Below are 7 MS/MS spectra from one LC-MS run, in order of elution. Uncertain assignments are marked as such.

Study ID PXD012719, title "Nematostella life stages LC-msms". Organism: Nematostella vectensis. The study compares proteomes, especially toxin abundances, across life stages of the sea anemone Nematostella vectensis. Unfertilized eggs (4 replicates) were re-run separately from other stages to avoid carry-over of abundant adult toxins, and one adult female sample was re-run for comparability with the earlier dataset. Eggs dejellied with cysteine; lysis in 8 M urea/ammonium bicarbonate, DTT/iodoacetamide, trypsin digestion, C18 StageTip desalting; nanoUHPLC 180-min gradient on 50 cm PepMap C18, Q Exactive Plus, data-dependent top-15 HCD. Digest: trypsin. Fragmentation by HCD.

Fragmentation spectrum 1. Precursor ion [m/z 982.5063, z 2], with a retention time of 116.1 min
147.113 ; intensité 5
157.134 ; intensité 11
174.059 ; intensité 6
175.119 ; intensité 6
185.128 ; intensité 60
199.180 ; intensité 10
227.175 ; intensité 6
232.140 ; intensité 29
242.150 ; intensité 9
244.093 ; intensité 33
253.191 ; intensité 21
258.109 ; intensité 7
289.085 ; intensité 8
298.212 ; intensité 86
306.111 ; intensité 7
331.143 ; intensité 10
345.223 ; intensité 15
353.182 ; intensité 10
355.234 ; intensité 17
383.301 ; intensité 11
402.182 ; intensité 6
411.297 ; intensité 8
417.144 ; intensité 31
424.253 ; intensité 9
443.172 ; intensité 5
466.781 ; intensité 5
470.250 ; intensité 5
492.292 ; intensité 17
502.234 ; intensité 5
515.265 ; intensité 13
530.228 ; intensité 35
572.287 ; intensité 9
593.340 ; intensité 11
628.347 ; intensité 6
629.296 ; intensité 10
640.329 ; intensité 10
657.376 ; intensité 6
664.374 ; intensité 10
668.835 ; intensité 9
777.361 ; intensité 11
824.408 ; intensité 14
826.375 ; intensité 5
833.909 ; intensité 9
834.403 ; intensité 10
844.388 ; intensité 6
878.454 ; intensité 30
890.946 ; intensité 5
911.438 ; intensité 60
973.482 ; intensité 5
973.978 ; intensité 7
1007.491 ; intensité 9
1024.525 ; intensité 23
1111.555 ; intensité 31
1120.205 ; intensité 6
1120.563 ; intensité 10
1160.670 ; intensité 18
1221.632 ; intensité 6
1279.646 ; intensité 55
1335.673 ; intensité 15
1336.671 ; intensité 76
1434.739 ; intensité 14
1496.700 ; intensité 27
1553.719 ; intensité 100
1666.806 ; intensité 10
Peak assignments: 175.119 [y(1) +R]; 232.140 [y(2) +G]; 345.223 [y(3) +L]; 492.292 [y(4) +F]; 593.340 [y(5) +T]; 664.374 [y(6) +A]; 824.408 [y(7) +C(+57.02)]; 911.438 [y(8) +S]; 1024.525 [y(9) +I]; 1111.555 [y(10) +S]; 1279.646 [y(12) +PA]; 640.329 [y(12)++]; 1336.671 [y(13) +G]; 668.835 [y(13)++]; 1496.700 [y(14) +C(+57.02)]; 1553.719 [y(15) +G]; 777.361 [y(15)++]; 1666.806 [y(16) +I]; 833.909 [y(16)++]; 185.128 [b(2) +IA]; 298.212 [b(3) +L]; 411.297 [b(4) +I]; 628.347 [b(6) +GC(+57.02)]; 1007.491 [y(9)-NH3]; 157.134 [a(2)]; 383.301 [a(4)]; 199.180 [int LI-CO]; 227.175 [int LI]; 331.143 [int IGC(+57.02)]; 355.234 [int ALIG]; 834.403 [y(16)++ isotope]
Leading candidate: IALIGC(+57.02)GPASISC(+57.02)ATFLGR [0.99]
Formula: C85H142N24O25S2
Protein's organism: Nematostella vectensis

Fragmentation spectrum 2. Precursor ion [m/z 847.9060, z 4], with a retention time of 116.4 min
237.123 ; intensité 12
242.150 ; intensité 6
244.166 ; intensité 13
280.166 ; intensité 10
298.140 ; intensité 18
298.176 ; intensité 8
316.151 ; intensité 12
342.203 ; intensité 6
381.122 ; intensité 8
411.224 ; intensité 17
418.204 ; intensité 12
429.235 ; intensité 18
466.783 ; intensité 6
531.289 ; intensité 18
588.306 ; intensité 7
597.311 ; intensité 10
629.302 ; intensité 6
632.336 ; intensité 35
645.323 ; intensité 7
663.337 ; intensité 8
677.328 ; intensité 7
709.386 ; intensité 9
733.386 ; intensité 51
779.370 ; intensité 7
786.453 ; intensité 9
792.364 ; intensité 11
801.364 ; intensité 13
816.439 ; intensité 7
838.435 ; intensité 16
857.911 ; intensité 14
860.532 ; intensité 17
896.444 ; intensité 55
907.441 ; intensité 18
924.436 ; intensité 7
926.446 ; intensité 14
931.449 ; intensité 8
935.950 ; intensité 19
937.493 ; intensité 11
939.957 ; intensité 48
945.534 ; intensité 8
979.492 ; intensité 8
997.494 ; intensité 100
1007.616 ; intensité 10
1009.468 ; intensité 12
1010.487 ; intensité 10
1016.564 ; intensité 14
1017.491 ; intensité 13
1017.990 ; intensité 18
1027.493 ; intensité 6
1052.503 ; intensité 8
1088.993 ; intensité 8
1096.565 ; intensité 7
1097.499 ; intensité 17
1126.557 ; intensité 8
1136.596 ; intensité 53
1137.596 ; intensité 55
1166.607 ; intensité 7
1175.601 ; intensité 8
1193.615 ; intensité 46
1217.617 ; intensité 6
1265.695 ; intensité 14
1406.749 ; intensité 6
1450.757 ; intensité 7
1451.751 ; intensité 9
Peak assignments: 298.176 [y(5)++]; 709.386 [y(7) +GG]; 838.435 [y(8) +E]; 937.493 [y(9) +V]; 1166.607 [y(11) +TQ]; 939.957 [y(17)++]; 931.449 [y(17)-NH3++]
Leading candidate: EHYFDRGYVELTPPC(+57.02)MVQTQVEGGSTLFK [0.60]; none of these [0.40]

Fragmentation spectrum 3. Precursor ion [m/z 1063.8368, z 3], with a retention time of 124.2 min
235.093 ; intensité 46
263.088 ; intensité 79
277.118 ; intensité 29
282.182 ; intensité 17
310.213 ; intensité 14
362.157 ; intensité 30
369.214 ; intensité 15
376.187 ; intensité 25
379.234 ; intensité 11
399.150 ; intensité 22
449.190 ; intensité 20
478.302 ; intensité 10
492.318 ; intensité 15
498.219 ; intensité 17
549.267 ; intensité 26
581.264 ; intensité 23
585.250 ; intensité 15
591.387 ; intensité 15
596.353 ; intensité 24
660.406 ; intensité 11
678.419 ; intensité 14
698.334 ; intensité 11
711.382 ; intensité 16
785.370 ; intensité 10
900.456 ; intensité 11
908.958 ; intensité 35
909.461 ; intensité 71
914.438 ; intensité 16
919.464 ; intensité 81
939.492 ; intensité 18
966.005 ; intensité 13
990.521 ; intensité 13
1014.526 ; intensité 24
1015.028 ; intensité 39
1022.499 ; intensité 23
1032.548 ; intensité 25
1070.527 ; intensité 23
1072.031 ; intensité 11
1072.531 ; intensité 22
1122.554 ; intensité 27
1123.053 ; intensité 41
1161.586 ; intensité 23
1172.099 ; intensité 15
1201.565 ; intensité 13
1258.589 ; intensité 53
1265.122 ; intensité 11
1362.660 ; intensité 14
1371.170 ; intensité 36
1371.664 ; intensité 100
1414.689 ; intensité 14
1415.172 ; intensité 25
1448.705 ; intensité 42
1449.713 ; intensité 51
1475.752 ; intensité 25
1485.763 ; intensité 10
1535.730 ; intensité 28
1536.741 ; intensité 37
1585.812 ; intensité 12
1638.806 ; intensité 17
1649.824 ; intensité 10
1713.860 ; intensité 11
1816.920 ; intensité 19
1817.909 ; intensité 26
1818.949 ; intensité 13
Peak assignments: 596.353 [y(5)]; 711.382 [y(6) +D]; 939.492 [y(8) +EV]; 1070.527 [y(9) +M]; 1201.565 [y(10) +M]; 1258.589 [y(11) +G]; 1371.664 [y(12) +L]; 1585.812 [y(14) +TI]; 1713.860 [y(16) +GA]; 1022.499 [y(19)++ +TND]; 1072.031 [y(20)++ +V]; 1122.554 [y(21)++ +T]; 1172.099 [y(22)++ +V]; 1265.122 [y(24)++ +GE]; 1371.170 [y(26)++ +PD]; 1414.689 [y(27)++ +S]; 263.088 [b(2) +MM]; 362.157 [b(3) +V]; 449.190 [b(4) +S]; 1362.660 [y(26)-NH3++]; 235.093 [a(2)]; 399.150 [int PDGE]; 498.219 [int PDGEV]; 1072.531 [y(20)++ isotope]; 1123.053 [y(21)++ isotope]
Leading candidate: MMVSPDGEVTVTNDGATILGMMEVDHQIAK [0.99]
Formula: C133H221N35O47S4

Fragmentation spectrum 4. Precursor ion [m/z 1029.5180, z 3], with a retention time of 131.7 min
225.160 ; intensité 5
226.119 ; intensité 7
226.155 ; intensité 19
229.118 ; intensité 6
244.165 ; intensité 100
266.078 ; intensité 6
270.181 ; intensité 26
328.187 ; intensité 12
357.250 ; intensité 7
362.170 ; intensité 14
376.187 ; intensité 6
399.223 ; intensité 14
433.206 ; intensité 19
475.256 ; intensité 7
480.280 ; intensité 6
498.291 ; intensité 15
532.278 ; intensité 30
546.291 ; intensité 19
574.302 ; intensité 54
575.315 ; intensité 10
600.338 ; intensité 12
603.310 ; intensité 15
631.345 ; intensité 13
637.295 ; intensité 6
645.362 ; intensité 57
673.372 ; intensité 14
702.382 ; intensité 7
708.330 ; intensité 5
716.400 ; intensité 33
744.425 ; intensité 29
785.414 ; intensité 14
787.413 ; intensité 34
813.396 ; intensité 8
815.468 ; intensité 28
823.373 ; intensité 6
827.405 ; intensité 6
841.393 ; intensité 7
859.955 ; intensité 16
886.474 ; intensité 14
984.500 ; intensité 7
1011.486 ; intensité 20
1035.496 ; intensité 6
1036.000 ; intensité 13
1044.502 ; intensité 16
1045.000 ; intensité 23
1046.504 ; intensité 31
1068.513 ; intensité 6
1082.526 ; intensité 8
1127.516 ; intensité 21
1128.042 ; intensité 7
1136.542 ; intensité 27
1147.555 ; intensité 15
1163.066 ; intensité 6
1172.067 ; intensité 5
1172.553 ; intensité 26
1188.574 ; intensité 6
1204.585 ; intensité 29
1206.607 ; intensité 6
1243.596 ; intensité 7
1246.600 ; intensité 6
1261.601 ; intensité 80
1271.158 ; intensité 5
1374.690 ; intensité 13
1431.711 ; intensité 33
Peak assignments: 244.165 [y(2) +PK]; 357.250 [y(3) +I]; 574.302 [y(5) +GC(+57.02)]; 673.372 [y(6) +V]; 787.413 [y(7) +N]; 886.474 [y(8) +V]; 1046.504 [y(9) +C(+57.02)]; 1147.555 [y(10) +T]; 1204.585 [y(11) +G]; 1261.601 [y(12) +G]; 1374.690 [y(13) +I]; 1431.711 [y(14) +G]; 1044.502 [y(20)++]; 1136.542 [y(22)++ +PS]; 1172.067 [y(23)++ +A]; 270.181 [b(3) +VAV]; 498.291 [b(5) +LD]; 645.362 [b(6) +F]; 744.425 [b(7) +V]; 815.468 [b(8) +A]; 226.155 [y(2)-H2O]; 1243.596 [y(12)-H2O]; 1035.496 [y(20)-H2O++]; 1036.000 [y(20)-NH3++]; 1128.042 [y(22)-NH3++]; 1163.066 [y(23)-H2O++]; 480.280 [b(5)-H2O]; 226.119 [int PQ]; 229.118 [int LD]; 328.187 [int VLD]; 362.170 [int DFV]; 376.187 [int LDF]; 399.223 [int AVLD]; 433.206 [int DFVA]; 475.256 [int VLDF]; 1045.000 [y(20)++ isotope]
Leading candidate: VAVLDFVAPSPQGSTWGIGGTC(+57.02)VNVGC(+57.02)IPK [0.99]
Formula: C137H216N36O41S2
Protein's organism: Nematostella vectensis

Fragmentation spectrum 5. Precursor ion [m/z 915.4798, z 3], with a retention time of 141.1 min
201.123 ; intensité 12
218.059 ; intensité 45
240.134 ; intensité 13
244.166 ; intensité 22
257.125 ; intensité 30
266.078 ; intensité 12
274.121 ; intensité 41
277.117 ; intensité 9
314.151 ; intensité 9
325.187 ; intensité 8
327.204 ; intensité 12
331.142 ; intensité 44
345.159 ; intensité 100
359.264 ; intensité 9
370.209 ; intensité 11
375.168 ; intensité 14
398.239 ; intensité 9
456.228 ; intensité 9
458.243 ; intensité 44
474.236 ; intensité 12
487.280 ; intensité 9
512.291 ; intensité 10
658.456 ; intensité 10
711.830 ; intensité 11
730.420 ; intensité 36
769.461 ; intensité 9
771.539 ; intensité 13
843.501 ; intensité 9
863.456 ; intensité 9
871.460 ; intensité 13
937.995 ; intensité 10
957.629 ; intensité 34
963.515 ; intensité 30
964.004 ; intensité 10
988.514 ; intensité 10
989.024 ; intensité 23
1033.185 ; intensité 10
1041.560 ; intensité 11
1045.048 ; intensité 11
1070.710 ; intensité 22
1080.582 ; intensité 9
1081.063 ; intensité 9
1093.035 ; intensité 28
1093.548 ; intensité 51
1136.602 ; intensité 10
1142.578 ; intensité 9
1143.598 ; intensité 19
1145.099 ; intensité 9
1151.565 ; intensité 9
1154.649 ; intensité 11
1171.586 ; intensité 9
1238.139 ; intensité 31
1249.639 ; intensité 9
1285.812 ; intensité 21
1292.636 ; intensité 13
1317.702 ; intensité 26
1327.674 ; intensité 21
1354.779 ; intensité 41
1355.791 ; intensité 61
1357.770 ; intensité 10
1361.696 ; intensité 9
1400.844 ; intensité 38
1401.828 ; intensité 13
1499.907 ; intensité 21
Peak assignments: 1041.560 [y(8)]; 1154.649 [y(9) +L]; 1317.702 [y(10) +Y]; 937.995 [y(15)++]; 988.514 [y(16)++ +T]; 1045.048 [y(17)++ +L]; 1080.582 [y(18)++ +A]; 1145.099 [y(19)++ +E]; 1238.139 [y(21)++ +GE]; 327.204 [b(4)]; 1136.602 [y(19)-NH3++]; 989.024 [y(16)++ isotope]
Leading candidate: AVVGEEALTSEDLLYLEFLTKFEK [0.90]
Formula: C127H198N26O41
Protein's organism: Nematostella vectensis

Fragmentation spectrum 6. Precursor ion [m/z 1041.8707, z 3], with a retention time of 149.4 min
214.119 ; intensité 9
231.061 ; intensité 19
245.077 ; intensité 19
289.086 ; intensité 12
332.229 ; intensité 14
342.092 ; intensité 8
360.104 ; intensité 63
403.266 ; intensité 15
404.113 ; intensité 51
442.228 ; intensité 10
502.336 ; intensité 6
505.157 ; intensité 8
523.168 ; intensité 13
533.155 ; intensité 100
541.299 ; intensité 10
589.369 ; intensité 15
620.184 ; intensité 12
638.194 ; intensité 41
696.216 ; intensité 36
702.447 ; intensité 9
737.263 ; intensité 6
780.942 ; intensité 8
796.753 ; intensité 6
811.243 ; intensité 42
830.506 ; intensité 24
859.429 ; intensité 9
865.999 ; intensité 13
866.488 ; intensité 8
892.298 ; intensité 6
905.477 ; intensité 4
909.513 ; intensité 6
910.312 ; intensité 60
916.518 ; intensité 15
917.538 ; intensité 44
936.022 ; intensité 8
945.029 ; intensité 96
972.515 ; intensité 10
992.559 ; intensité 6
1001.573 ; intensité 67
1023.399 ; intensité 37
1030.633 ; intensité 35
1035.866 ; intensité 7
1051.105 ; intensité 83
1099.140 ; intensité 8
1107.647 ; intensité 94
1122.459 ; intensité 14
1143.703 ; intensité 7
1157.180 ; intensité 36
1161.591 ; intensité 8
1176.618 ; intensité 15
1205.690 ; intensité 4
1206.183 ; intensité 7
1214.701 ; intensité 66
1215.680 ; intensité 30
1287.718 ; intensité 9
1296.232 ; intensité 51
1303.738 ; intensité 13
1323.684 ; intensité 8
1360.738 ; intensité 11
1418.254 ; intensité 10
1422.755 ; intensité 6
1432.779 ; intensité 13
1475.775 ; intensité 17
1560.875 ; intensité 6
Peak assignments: 332.229 [y(3) +GKK]; 403.266 [y(4) +A]; 502.336 [y(5) +V]; 589.369 [y(6) +S]; 702.447 [y(7) +L]; 830.506 [y(9) +GA]; 917.538 [y(10) +S]; 1030.633 [y(11) +L]; 1143.703 [y(12) +I]; 1303.738 [y(13) +C(+57.02)]; 1432.779 [y(14) +E]; 1560.875 [y(15) +K]; 780.942 [y(15)++]; 865.999 [y(17)++ +GL]; 916.518 [y(18)++ +T]; 945.029 [y(19)++ +G]; 1001.573 [y(20)++ +L]; 1051.105 [y(21)++ +V]; 1107.647 [y(22)++ +I]; 1157.180 [y(23)++ +V]; 1214.701 [y(24)++ +D]; 1296.232 [y(25)++ +Y]; 1360.738 [y(26)++ +E]; 1418.254 [y(27)++ +D]; 1475.775 [y(28)++ +D]; 289.086 [b(2) +(+42.01)-MD]; 404.113 [b(3) +D]; 533.155 [b(4) +E]; 696.216 [b(5) +Y]; 811.243 [b(6) +D]; 910.312 [b(7) +V]; 1023.399 [b(8) +I]; 1122.459 [b(9) +V]; 936.022 [y(19)-H2O++]; 992.559 [y(20)-H2O++]; 1099.140 [y(22)-NH3++]; 1205.690 [y(24)-H2O++]; 1206.183 [y(24)-NH3++]; 1287.718 [y(25)-NH3++]; 892.298 [b(7)-H2O]; 505.157 [a(4)]; 1035.866 [prec-H2O+++]; 231.061 [int DD]; 245.077 [int DE]; 342.092 [int DDE-H2O]; 360.104 [int DDE]; 523.168 [int DDEY]
Leading candidate: (+42.01)-MDDEYDVIVLGTGLKEC(+57.02)ILSGALSVAGKK [0.99]
Formula: C136H227N33O46S2
Protein's organism: Nematostella vectensis

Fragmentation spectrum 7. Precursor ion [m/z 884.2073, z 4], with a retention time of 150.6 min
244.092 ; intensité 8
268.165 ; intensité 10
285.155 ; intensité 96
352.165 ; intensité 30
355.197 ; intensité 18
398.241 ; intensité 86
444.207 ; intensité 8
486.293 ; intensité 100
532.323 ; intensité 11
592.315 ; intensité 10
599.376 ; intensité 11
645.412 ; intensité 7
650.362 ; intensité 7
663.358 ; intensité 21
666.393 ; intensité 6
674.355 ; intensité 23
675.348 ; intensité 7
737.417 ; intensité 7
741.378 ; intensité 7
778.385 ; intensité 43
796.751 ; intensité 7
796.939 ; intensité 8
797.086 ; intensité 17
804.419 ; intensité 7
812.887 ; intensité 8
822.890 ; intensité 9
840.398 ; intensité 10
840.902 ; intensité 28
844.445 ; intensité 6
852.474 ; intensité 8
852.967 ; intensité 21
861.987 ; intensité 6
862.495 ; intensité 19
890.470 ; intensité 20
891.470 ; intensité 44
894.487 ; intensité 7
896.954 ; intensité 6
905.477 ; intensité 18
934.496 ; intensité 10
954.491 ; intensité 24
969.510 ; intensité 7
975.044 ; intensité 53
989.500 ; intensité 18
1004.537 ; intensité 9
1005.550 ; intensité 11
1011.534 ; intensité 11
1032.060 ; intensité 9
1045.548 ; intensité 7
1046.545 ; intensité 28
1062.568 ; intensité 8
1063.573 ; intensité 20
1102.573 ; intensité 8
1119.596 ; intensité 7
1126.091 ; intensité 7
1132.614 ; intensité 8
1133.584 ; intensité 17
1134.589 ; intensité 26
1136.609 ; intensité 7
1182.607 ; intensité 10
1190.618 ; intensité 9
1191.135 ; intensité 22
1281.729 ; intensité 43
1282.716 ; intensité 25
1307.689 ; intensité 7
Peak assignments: 674.355 [y(6)]; 1281.729 [y(12)]; 861.987 [y(16)++]; 975.044 [y(18)++ +PE]; 650.362 [y(18)+++]; 1032.060 [y(19)++ +N]; 1126.091 [y(21)++ +TS]; 1190.618 [y(22)++ +E]; 894.487 [y(25)+++ +TTV]; 352.165 [b(3) +GFF]; 954.491 [b(9)]
Leading candidate: GFFIASVMTTVETSNPEAELKPGLNLLGPIMEK [0.90]
Formula: C159H257N37O49S2
Protein's organism: Nematostella vectensis